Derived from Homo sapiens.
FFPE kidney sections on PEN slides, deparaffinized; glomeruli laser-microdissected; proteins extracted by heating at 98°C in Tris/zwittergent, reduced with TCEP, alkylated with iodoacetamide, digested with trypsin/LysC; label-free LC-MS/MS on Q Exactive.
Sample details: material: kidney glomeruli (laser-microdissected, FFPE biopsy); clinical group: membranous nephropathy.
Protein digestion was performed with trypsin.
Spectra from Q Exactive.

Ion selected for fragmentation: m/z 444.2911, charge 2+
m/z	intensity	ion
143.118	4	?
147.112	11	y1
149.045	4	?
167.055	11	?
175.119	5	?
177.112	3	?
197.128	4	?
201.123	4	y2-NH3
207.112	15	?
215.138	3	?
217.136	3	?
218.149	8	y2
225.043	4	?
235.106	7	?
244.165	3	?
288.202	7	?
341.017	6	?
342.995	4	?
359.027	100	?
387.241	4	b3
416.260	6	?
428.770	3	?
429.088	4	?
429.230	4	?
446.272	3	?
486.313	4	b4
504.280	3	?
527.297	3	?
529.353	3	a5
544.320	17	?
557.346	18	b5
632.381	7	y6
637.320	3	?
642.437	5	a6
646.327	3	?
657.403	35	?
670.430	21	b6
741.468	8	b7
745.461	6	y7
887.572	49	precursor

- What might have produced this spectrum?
  K[Methyl]LMVALAK
Est. probability: 90%

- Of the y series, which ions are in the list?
  y1, y2, y6 and y7.

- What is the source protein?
  Annexin A2 (ANXA2, P07355), residues 169 to 176 (other genes whose proteins hold it: 1).

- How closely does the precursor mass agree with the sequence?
  The m/z calculates to 444.2910, so the error is +0.3 ppm.

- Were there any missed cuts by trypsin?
  None were missed.